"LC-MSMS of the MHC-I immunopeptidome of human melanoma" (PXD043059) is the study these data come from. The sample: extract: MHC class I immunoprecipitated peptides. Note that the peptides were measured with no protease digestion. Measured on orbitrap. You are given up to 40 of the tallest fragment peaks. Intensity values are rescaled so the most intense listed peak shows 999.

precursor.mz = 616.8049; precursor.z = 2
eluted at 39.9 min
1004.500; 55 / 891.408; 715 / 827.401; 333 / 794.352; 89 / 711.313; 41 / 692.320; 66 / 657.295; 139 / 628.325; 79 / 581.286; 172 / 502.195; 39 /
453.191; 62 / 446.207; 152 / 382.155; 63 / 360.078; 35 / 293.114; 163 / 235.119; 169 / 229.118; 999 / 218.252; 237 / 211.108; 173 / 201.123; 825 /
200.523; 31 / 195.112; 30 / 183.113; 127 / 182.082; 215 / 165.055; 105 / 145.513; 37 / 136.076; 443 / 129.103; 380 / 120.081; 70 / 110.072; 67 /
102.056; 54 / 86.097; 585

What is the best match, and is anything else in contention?
EVIPHM[+15.9949]AKEY (very high, 99%)

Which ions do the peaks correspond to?
86.097 imm. L/I; 102.056 a1; 110.072 imm. H; 136.076 imm. Y; 182.082 y1; 201.123 a2; 211.108 b2-H2O; 229.118 b2; 235.119 internal-PH; 293.114 y2-H2O; 382.155 internal-PHM[+15.9949]; 446.207 y7^2; 453.191 internal-PHM[+15.9949]A; 581.286 internal-PHM[+15.9949]AK; 657.295 y5; 794.352 y6; 891.408 y7; 1004.500 y8